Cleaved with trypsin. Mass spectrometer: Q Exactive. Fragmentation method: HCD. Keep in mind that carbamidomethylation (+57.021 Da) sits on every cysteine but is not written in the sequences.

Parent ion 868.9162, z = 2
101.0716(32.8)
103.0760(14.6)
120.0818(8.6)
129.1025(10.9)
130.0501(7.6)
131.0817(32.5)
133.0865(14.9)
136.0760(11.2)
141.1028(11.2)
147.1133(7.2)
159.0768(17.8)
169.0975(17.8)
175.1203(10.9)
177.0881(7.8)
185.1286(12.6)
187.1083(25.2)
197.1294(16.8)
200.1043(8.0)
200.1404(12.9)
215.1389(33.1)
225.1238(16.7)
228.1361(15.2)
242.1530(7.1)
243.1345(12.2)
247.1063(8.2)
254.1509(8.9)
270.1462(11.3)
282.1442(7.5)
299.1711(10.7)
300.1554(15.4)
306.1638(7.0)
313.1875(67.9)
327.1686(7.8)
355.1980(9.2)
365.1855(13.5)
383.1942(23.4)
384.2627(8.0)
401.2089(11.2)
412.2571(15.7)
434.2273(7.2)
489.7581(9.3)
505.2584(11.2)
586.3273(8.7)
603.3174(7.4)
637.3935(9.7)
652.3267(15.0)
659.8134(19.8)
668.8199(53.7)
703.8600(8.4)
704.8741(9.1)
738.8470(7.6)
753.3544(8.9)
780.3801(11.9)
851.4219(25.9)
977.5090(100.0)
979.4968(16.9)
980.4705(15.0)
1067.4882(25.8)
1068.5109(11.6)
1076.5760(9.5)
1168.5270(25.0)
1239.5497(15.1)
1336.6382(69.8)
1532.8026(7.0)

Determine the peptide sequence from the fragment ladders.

The precursor at m/z 868.9162 with charge 2+ has a neutral mass of 1735.818 Da.

With water plus a proton (19.018) as the starting point, the y ladder from the C-terminus reads:
y1 175.1203: +156.1025 = R
y2 306.1638: +131.0435 = M
y4 505.2584: +199.0946 = a gap (could be A + Q, in either order)
y5 652.3267: +147.0683 = F
y6 780.3801: +128.0534 = Q
y7 851.4219: +71.0418 = A
y8 980.4705: +129.0486 = E
y9 1067.4882: +87.0177 = S
y10 1168.5270: +101.0388 = T
Last y ion to whole peptide (MH+): 568.30 = a gap that this step does not resolve

b ladder, read from the N-terminal end, beginning with a proton (1.007):
b2 243.1345: +242.1272 = a gap (could be E + L/I, or K + N, in either order)
b3 300.1554: +57.0209 = G
b4 401.2089: +101.0535 = T

The complement of y 1168.5270 lies 168.10 from b 401.2089: a gap (could be A + P, in either order)

Partial sequence: [242.1272 Da]GT[168.10 Da]TSEAQF[199.0946 Da]MR.

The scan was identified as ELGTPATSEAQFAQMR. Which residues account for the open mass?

The gap of 242.1272 is EL, calculated 242.127.
The gap of 168.10 is PA, calculated 168.090.
The gap of 199.0946 is AQ, calculated 199.096.
Its calculated mass is 1735.820 Da, and the precursor gives 1735.818.

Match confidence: 99%
Fragment annotation:
175.1203 → y1 +R
306.1638 → y2 +M
505.2584 → y4 +AQ
652.3267 → y5 +F
780.3801 → y6 +Q
851.4219 → y7 +A
980.4705 → y8 +E
1067.4882 → y9 +S
1168.5270 → y10 +T
1336.6382 → y12 +PA
668.8199 → y12++
243.1345 → b2 +EL
300.1554 → b3 +G
401.2089 → b4 +T
659.8134 → y12-H2O++
738.8470 → y14-H2O++
225.1238 → b2-H2O
282.1442 → b3-H2O
383.1942 → b4-H2O
215.1389 → a2
270.1462 → internal TPA
327.1686 → internal GTPA
101.0716 → immonium Q
120.0818 → immonium F